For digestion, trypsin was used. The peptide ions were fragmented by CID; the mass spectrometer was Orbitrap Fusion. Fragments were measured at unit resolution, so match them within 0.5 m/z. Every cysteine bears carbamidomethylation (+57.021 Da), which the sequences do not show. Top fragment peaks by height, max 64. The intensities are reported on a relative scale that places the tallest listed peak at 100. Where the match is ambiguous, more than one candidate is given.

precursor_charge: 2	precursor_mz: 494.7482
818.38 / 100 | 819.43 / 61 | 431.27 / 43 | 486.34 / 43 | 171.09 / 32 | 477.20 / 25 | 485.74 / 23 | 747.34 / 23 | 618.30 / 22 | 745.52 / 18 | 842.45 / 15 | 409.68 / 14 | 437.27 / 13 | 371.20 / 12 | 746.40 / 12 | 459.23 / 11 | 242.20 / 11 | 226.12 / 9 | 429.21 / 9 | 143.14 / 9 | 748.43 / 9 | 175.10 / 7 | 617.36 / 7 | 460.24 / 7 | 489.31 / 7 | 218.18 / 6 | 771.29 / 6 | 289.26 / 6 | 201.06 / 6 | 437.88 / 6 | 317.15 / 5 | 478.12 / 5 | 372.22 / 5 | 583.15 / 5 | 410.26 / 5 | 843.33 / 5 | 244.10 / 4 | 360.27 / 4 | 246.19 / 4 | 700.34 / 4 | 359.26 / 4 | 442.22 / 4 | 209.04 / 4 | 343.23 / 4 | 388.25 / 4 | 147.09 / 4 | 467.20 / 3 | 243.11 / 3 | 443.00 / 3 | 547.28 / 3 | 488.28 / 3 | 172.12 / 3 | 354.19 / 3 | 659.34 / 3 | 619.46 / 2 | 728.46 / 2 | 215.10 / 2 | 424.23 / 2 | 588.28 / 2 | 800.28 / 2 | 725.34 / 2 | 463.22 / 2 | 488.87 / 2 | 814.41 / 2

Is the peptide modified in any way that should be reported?
No, there is none to report.

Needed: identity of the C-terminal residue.
Lysine [K].

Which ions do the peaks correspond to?
818.38  y8
819.43  y8 iso1
171.09  b2
485.74  parent-H2O^2
747.34  y7
618.30  y6
842.45  b9
409.68  y8^2
371.20  b4
459.23  y9^2
242.20  b3
143.14  a2
748.43  y7 iso1
489.31  y5
218.18  y2
771.29  b8
289.26  y3
843.33  b9 iso1
360.27  y4
700.34  b7
147.09  y1
619.46  y6 iso1
814.41  a9

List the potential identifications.
AVAEEEAAAK, near certain, 99%

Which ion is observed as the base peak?
The signal at m/z 818.38 corresponds to y8, namely the last 8 residues (AEEEAAAK), charge 1+.

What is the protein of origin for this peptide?
Uncharacterized protein (AB1Y20_013909, A0AB34IEI7), residues 518 to 527.

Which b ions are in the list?
b2, b3, b4, b7, b8 and b9.

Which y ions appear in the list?
y1, y2, y3, y4, y5, y6, y7, y8 and y9.